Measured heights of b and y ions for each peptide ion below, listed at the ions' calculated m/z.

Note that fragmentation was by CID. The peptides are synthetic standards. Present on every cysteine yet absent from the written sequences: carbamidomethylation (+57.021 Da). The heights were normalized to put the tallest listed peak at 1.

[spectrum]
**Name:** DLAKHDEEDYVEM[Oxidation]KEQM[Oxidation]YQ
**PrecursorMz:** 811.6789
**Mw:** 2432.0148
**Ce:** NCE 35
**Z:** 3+
# Peak m/z,norm. int.,Annotation
229.118,0.01,b2
283.158,0.02,b5^2+
300.155,0.01,b3
310.140,0.14,y2
405.193,0.01,b7^2+
428.250,0.01,b4
457.175,0.07,y3
469.714,0.03,b8^2+
495.207,0.02,y7^2+
527.228,0.08,b9^2+
559.728,0.06,y8^2+
565.309,0.01,b5
585.234,0.06,y4
608.759,0.27,b10^2+
609.263,0.27,y9^2+
658.294,0.44,b11^2+
680.336,0.06,b6
690.794,0.07,y10^2+
714.276,0.10,y5
722.815,0.25,b12^2+
748.308,0.08,y11^2+
796.333,0.20,b13^2+
809.379,0.01,b7
842.371,0.12,y6
860.380,0.24,b14^2+
877.350,0.03,y13^2+
924.901,0.29,b15^2+
938.421,0.05,b8
988.931,0.58,b16^2+
989.407,0.58,y7
1003.393,0.04,y15^2+
1053.448,0.16,b9
1062.448,0.97,b17^2+
1067.441,0.02,y16^2+
1118.449,0.25,y8
1143.980,1.00,b18^2+
1159.501,0.01,y18^2+
1216.512,0.05,b10
1217.518,0.08,y9
1315.580,0.08,b11
1380.581,0.02,y10
1444.623,0.02,b12
1495.608,0.01,y11
1591.658,0.01,b13
1624.651,0.01,y12

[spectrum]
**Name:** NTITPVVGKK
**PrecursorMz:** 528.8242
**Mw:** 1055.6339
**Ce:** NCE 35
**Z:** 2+
# Peak m/z,norm. int.,Annotation
216.098,0.21,b2
275.208,0.01,y2
314.213,0.03,y6^2+
329.182,0.13,b3
332.229,0.05,y3
364.737,0.02,y7^2+
421.279,0.18,y8^2+
430.230,0.13,b4
431.298,0.06,y4
471.803,0.17,y9^2+
527.282,0.01,b5
626.351,0.01,b6
627.419,0.55,y6
725.419,0.02,b7
728.466,1.00,y7
782.441,0.01,b8
841.551,0.59,y8
910.536,0.02,b9
942.598,0.01,y9

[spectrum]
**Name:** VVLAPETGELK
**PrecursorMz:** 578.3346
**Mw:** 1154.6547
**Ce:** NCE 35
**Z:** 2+
# Peak m/z,norm. int.,Annotation
199.144,0.20,b2
260.197,0.01,y2
312.228,0.21,b3
338.679,0.01,y6^2+
383.265,0.35,b4
387.206,0.14,y7^2+
389.239,0.01,y3
422.724,0.01,y8^2+
446.261,0.01,y4
479.266,0.16,y9^2+
480.318,0.01,b5
528.800,0.02,y10^2+
547.309,0.01,y5
609.361,0.01,b6
676.351,0.01,y6
710.408,0.01,b7
767.430,0.01,b8
773.404,1.00,y7
844.441,0.32,y8
896.472,0.02,b9
957.525,0.72,y9
1009.556,0.01,b10
1056.594,0.01,y10

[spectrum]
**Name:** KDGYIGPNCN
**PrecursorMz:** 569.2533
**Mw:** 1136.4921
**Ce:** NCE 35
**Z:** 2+
# Peak m/z,norm. int.,Annotation
244.129,0.08,b2
289.153,0.01,b5^2+
293.091,0.06,y2
301.151,0.01,b3
366.190,0.01,b7^2+
407.134,0.03,y3
423.211,0.01,b8^2+
464.214,0.18,b4
503.227,0.09,b9^2+
504.187,0.20,y4
561.209,1.00,y5
577.298,0.52,b5
634.320,0.17,b6
674.293,0.26,y6
731.372,0.02,b7
837.356,0.02,y7
845.415,0.10,b8
894.377,0.03,y8
1005.446,0.12,b9
1009.404,0.03,y9

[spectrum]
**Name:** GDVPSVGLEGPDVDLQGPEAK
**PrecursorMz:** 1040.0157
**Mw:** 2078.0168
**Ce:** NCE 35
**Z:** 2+
# Peak m/z,norm. int.,Annotation
347.193,0.01,y3
369.177,0.01,b4
444.245,0.05,y4
456.209,0.02,b5
501.267,0.15,y5
536.269,0.01,y10^2+
555.277,0.07,b6
612.299,0.05,b7
613.307,0.01,y12^2+
629.325,0.05,y6
677.828,0.01,y13^2+
725.383,0.09,b8
734.370,0.01,y14^2+
742.409,0.14,y7
762.881,0.01,y15^2+
812.415,0.10,y16^2+
854.425,0.26,b9
857.436,0.22,y8
911.447,0.13,b10
953.991,0.25,y19^2+
956.505,0.10,y9
1008.500,0.03,b11
1071.532,0.01,y10
1123.527,0.03,b12
1168.584,0.39,y11
1222.595,0.11,b13
1225.606,1.00,y12
1337.622,0.11,b14
1354.649,0.37,y13
1450.706,0.06,b15
1467.733,0.10,y14
1524.754,0.59,y15
1578.765,0.11,b16
1623.822,0.04,y16
1635.786,0.04,b17
1710.854,0.02,y17
1732.839,0.01,b18
1807.907,0.02,y18
1861.881,0.02,b19
1932.919,0.02,b20